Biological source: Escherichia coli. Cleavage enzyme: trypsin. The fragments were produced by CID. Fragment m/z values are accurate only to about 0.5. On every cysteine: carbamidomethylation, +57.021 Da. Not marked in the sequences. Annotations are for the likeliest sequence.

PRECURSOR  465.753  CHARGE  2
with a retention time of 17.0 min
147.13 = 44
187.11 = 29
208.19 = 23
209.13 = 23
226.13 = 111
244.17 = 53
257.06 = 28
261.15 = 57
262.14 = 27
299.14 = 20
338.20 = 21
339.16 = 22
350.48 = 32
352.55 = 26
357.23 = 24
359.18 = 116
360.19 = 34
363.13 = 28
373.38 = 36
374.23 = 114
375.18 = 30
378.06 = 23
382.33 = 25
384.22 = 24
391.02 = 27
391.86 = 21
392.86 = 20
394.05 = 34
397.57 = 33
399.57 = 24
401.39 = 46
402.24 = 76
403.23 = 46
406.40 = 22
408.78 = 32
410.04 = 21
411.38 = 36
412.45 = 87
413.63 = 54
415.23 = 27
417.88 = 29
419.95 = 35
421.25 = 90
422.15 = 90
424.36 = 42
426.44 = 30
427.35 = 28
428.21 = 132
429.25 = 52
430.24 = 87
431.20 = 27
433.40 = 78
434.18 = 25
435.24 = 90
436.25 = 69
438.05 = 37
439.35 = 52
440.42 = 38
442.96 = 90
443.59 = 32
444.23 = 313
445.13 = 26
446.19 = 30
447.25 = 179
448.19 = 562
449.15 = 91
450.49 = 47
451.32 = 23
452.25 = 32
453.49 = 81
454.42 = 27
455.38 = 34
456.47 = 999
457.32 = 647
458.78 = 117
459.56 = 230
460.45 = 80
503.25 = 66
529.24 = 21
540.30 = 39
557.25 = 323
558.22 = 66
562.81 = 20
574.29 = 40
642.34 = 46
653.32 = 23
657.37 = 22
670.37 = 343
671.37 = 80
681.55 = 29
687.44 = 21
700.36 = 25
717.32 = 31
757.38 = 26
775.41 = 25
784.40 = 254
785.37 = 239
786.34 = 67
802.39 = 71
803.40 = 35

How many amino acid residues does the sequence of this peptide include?
The peptide is 8 residues long.

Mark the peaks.
147.13 [y1 +K] | 261.15 [y2 +N] | 374.23 [y3 +L] | 503.25 [y4 +E] | 299.14 [b3 +RAA] | 428.21 [b4 +E] | 557.25 [b5 +E] | 670.37 [b6 +L] | 784.40 [b7 +N] | 357.23 [y3-NH3] | 757.38 [y7-NH3] | 653.32 [b6-NH3] | 456.47 [prec-H2O^2+] | 375.18 [y3 isotope] | 429.25 [b4 isotope] | 558.22 [b5 isotope] | 671.37 [b6 isotope]

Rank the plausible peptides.
RAAEELNK [99%]

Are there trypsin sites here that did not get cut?
Number missed: 1, directly after R1.